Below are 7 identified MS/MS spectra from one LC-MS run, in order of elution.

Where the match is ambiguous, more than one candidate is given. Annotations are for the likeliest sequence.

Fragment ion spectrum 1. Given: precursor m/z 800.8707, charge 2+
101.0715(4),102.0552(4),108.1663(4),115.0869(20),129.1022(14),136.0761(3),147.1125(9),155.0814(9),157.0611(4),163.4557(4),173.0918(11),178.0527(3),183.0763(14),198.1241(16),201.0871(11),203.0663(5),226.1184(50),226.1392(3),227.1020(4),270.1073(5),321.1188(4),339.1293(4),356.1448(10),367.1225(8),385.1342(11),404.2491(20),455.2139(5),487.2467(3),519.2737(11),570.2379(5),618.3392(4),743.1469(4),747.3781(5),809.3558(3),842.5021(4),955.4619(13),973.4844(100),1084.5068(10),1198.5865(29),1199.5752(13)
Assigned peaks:
101.0715 Imm-Q
102.0552 a1
129.1022 y1-H2O
147.1125 y1
173.0918 a2
183.0763 b2-H2O
198.1241 internal PQ-CO
201.0871 b2
203.0663 internal SD
226.1184 internal PQ
227.1020 internal PE
270.1073 b3-H2O
356.1448 internal PEE
385.1342 b4-H2O
404.2491 y4
455.2139 internal PEEV
487.2467 y9++
519.2737 y5
570.2379 internal PEEVD
618.3392 y6
747.3781 y7
955.4619 y9-H2O
973.4844 y9
1084.5068 y10-NH3
1198.5865 y11
Top hit: EASDPQPEEVDGSLK, probability 0.99
Residues the ladder does not order: E1-A2, S3-D4, P5-Q6, P7-E8, G12-L14

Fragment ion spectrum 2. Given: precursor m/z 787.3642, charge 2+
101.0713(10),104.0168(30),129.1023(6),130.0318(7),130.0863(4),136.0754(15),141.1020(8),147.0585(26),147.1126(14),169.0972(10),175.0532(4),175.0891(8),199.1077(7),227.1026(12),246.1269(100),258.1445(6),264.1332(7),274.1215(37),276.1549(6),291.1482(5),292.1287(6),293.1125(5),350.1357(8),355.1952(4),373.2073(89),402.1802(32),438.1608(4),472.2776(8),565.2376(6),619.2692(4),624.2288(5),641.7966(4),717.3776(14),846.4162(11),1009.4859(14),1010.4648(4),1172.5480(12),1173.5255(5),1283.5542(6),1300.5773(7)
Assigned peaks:
101.0713 Imm-Q
129.1023 y1-H2O
130.0863 y1-NH3
136.0754 Imm-Y
147.0585 a1
147.1126 y1
199.1077 internal PE-CO
227.1026 internal PE
246.1269 a2
258.1445 y2-H2O
264.1332 internal QY-CO
274.1215 b2
276.1549 y2
292.1287 internal QY
293.1125 internal YE
350.1357 internal YEG
355.1952 y3-H2O
373.2073 y3
402.1802 b3
472.2776 y4
565.2376 b4
641.7966 y11-H2O++
717.3776 y7
846.4162 y8
1009.4859 y9
1172.5480 y10
Top hit: C[+71.0371]VQYYEGSTVPEK, probability 0.90

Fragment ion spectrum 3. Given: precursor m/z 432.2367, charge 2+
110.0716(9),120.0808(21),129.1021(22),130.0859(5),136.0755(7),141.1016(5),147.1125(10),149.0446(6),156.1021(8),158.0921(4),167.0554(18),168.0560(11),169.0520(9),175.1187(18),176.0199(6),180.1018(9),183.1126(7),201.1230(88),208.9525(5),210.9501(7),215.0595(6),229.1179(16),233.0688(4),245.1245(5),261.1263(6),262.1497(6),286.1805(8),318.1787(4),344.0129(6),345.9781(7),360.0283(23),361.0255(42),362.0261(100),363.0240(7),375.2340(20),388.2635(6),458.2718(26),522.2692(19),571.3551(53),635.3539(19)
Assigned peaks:
158.0921 y1-NH3
175.1187 y1
201.1230 a2
229.1179 b2
245.1245 y2-NH3
262.1497 y2
286.1805 y5-CH4SO++
318.1787 y5++
375.2340 y3
458.2718 y4-CH4SO
522.2692 y4
571.3551 y5-CH4SO
635.3539 y5
Top hit: DILM(ox)ISR, probability 0.99
Residues the ladder does not order: D1-I2

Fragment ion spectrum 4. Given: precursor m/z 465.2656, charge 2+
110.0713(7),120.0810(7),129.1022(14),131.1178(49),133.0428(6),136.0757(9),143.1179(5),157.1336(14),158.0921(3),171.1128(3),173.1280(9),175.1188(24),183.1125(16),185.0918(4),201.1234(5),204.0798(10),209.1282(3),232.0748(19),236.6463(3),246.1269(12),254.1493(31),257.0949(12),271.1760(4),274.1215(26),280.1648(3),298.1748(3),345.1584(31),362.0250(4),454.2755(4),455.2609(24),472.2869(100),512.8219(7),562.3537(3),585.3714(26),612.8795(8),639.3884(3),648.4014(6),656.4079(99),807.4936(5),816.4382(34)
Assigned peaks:
158.0921 y1-NH3
175.1188 y1
185.0918 internal PS
236.6463 y4++
246.1269 a2
274.1215 b2
280.1648 internal IPS-H2O
298.1748 internal IPS
345.1584 b3
454.2755 y4-H2O
455.2609 y4-NH3
472.2869 y4
585.3714 y5
656.4079 y6
Top hit: VC[+71.0371]AIIPSR, probability 0.85; something else, probability 0.15
Protein: F-BAR domain-containing protein (A0A8D1HAT4)

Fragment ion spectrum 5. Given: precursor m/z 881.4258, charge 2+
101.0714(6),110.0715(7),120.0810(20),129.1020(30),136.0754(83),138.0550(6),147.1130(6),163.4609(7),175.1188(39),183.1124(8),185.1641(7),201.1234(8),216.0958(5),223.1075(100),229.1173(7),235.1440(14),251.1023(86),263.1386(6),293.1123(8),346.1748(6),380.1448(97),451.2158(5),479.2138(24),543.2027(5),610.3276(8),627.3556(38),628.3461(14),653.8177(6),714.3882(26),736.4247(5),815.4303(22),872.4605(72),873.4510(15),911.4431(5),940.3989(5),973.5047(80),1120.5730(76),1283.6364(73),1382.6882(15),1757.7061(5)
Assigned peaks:
101.0714 Imm-Q
120.0810 Imm-F
136.0754 Imm-Y
175.1188 y1
201.1234 internal EV-CO
223.1075 a2
229.1173 internal EV
235.1440 internal VY-CO
251.1023 b2
263.1386 internal VY
293.1123 internal YE
380.1448 b3
451.2158 a4
479.2138 b4
610.3276 y5-NH3
627.3556 y5
714.3882 y6
815.4303 y7
872.4605 y8
973.5047 y9
1120.5730 y10
1283.6364 y11
Top hit: SYEVYFTGTSPQNLR, probability 0.99
Residues the ladder does not order: S1-Y2, P11-L14

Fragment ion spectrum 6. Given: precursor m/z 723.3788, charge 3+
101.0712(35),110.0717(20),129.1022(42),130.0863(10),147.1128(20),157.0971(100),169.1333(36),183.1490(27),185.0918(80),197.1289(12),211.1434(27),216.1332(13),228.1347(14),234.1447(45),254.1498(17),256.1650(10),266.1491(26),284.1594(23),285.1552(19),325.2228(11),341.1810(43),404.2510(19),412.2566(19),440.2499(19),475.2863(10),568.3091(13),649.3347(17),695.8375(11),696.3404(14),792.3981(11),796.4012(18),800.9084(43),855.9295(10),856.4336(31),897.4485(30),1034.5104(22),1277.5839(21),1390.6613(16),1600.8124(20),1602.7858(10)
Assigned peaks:
101.0712 Imm-Q
110.0717 Imm-H
129.1022 y1-H2O
130.0863 y1-NH3
147.1128 y1
157.0971 a2
169.1333 internal PV-CO
183.1490 internal PI-CO
185.0918 b2
197.1289 internal PV
211.1434 internal PI
216.1332 y2-H2O
228.1347 internal VQ
234.1447 y2
254.1498 internal PVG
256.1650 a3
266.1491 b3-H2O
284.1594 b3
285.1552 internal GVQ
341.1810 b4
404.2510 y4
412.2566 a5
440.2499 b5
475.2863 y5
568.3091 b6
649.3347 y6
695.8375 y12++
696.3404 y12++ 13C
792.3981 y14-NH3++
796.4012 y7
800.9084 y14++
855.9295 y15-H2O++
856.4336 y15-NH3++
897.4485 y8
1034.5104 y9
1277.5839 y11
1600.8124 y14
Top hit: SPVGVQPILNEHTFC[+71.0371]AGLSK, probability 0.90

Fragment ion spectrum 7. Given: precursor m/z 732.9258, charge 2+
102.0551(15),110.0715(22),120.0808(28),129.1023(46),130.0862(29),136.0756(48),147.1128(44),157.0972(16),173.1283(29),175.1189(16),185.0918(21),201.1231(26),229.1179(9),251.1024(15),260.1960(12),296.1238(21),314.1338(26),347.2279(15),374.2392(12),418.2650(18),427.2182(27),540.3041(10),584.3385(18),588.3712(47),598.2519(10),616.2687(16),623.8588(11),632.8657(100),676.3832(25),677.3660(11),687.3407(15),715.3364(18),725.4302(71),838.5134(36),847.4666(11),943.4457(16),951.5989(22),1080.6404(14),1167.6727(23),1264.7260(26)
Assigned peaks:
102.0551 Imm-E
110.0715 Imm-H
129.1023 y1-H2O
130.0862 y1-NH3
147.1128 y1
157.0972 internal SP-CO
173.1283 a2
185.0918 internal SP
201.1231 b2
260.1960 y2
296.1238 internal PSE-H2O
314.1338 internal PSE
347.2279 y3
418.2650 y4
427.2182 internal PSEL
540.3041 internal PSELL
584.3385 y11++
588.3712 y6
623.8588 y12-H2O++
632.8657 y12++
676.3832 y13++
677.3660 internal PSELLH
725.4302 y7
838.5134 y8
951.5989 y9
1080.6404 y10
1167.6727 y11
1264.7260 y12
Top hit: ISPSELLHGIASLK, probability 0.99
Residues the ladder does not order: G9-I10

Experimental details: The sample derives from Sus scrofa domesticus. Sample details: strain: primary endometrial cells; material: extracellular vesicles from cell culture medium; medium: DMEM without fetal bovine serum. The protease here was trypsin. Tandem mass spectra were obtained on Q Exactive.